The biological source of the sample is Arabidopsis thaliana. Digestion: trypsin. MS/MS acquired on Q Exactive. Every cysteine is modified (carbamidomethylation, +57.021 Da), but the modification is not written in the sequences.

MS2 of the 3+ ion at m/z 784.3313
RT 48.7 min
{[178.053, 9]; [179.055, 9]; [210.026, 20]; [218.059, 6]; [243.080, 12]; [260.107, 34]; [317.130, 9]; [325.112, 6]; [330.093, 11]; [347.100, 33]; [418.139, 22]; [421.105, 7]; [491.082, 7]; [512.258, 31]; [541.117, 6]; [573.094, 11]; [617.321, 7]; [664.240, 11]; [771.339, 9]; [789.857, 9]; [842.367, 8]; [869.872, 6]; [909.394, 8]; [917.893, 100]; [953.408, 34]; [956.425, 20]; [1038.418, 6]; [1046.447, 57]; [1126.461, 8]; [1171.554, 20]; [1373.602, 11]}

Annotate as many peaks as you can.
y4: 512.258
y7 +SGD: 771.339
y8 +A: 842.367
y9 +N: 956.425
y11 +SK: 1171.554
y13 +SD: 1373.602
y17++: 917.893
y18++ +A: 953.408
y20++ +GE: 1046.447
y21++ +C: 1126.461
b2 +VC: 260.107
b3 +G: 317.130
y17-NH3++: 909.394
CG internal: 218.059
CGE internal: 347.100
CGEA internal: 418.139
PCGFSD internal: 664.240

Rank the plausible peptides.
* VCGEAPCGFSDSKNASGDAHER, near certain, 99%

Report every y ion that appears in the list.
y4, y7, y8, y9, y11, y13, y17, y18, y20 and y21.